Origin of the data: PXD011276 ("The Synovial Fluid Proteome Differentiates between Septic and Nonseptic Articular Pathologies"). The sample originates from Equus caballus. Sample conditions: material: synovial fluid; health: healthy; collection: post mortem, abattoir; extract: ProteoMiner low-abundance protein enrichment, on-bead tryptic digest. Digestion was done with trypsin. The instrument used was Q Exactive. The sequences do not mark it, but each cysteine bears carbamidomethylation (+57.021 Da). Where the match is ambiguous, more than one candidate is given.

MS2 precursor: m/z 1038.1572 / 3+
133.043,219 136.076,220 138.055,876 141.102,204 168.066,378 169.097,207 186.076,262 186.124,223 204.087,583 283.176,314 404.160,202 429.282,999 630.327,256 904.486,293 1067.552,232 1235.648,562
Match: CKDLLGGGVSVEDCCLNPAYAFQEPGKK, probability 60%
Measured neutral mass: 3111.450 Da
Interpreted peaks:
  133.043 a1
  136.076 immonium Y
  141.102 internal PA-CO
  169.097 internal PA
  186.124 internal GK
  283.176 internal PGK
  404.160 b3
  429.282 y4
  630.327 b5
  904.486 y8
  1067.552 y9
  1235.648 y11